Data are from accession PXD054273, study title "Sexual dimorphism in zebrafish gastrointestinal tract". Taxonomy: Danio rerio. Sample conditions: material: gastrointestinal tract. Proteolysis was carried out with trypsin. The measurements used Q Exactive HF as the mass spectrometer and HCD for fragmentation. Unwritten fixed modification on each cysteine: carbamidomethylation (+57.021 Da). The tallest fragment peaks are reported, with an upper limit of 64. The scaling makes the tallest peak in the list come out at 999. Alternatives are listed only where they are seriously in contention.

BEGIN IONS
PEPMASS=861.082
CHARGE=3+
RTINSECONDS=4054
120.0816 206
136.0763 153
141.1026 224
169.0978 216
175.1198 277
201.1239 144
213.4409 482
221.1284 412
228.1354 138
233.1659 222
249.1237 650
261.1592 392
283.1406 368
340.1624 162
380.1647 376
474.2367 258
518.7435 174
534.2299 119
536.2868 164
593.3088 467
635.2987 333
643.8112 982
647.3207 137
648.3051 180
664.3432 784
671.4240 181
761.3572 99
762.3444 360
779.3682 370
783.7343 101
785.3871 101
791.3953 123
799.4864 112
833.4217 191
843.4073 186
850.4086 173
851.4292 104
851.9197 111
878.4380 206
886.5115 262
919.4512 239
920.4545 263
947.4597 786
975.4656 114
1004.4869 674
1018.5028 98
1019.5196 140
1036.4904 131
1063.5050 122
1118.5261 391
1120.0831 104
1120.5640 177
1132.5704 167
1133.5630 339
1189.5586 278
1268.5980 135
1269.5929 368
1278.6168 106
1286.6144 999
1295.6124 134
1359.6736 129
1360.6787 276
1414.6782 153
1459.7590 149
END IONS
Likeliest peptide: TFMLSTSQTGLGAPANGPADAGPYTR, 99%
Chemical formula: C111H173N31O38S
Calculated mass: 2580.2279 Da
Explained intensity: 68%
Backbone bonds with an ion: 15 of 25
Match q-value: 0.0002
Protein match: chitinase (chia.1, Q7ZVF1)
Position in protein: 271-296
Taxon: Danio rerio
Residues whose order the peaks leave open: T1-F2, L4-Q8, T9-L11, G12-A13, P23-T25
Interpreted peaks: 120.08 -> F immonium, 136.08 -> Y immonium, 141.10 -> int AP-CO, 169.10 -> int AP, 175.12 -> y1, 201.12 -> int LS, 221.13 -> a2, 228.14 -> int GLG, 249.12 -> b2, 283.14 -> int PAN, 340.16 -> int PANG, 380.16 -> b3, 474.24 -> y9++, 536.29 -> y4, 593.31 -> y5, 635.30 -> y13-NH3++, 643.81 -> y13++, 647.32 -> y6-NH3, 664.34 -> y6, 761.36 -> y7-H2O, 762.34 -> y7-NH3, 779.37 -> y7, 843.41 -> y18++, 850.41 -> y8, 947.46 -> y9, 1004.49 -> y10, 1036.49 -> b10-H2O, 1118.53 -> y11, 1189.56 -> y12, 1268.60 -> y13-H2O, 1269.59 -> y13-NH3, 1278.62 -> b13-NH3, 1286.61 -> y13, 1414.68 -> y15